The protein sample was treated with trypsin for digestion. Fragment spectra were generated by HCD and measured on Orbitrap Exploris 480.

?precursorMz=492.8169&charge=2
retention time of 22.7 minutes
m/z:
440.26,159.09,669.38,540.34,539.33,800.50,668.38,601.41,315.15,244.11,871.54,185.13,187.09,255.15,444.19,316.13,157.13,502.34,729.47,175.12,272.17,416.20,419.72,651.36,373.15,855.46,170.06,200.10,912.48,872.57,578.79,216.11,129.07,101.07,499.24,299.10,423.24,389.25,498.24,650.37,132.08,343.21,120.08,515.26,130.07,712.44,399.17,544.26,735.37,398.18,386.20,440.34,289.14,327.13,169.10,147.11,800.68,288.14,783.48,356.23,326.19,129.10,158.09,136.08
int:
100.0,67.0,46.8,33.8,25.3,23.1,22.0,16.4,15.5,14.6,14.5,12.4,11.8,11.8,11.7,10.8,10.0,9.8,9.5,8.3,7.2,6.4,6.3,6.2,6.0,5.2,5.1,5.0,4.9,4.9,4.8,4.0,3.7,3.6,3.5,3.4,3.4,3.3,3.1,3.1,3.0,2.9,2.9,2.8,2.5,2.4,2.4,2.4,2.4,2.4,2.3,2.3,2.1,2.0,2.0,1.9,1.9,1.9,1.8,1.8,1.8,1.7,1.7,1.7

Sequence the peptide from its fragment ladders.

Precursor m/z 492.8169 at 2+ works out to 983.619 Da neutral mass.

y ladder, read from the C-terminal end, beginning with water plus a proton (19.018):
y1 175.12: +156.10 = R
y3 389.25: +214.13 = tentatively L/I + T, order unknown
y4 502.34: +113.09 = L/I
y5 601.41: +99.07 = V
y6 729.47: +128.06 = Q
y7 800.50: +71.03 = A
y8 871.54: +71.04 = A
Spacing between the final y ion and MH+: 113.09 = L/I

These steps get as far as LAAQVL[214.13 Da]R, leaving the gaps open. Read L as L or I.

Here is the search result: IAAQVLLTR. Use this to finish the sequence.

Gap 214.13 -> LT (214.132)
Peptide mass: 983.613 Da (calculated).

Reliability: almost certain, 99%
Fragment annotation:
- 101.07: Q immonium
- 157.13: a(2)
- 158.09: y(1)-NH3
- 175.12: y(1)
- 185.13: b(2)
- 356.23: y(6)-H2O++
- 389.25: y(3)
- 502.34: y(4)
- 601.41: y(5)
- 712.44: y(6)-NH3
- 729.47: y(6)
- 783.48: y(7)-NH3
- 800.50: y(7)
- 871.54: y(8)
Likely interfering peptide: AGWEVPAPR, charge 2, m/z 491.76; its peaks: b(2) 129.07, y(2) 272.17, b(3) 315.15, y(3) 343.21, y(4) 440.26, y(5) 539.33, y(6) 668.38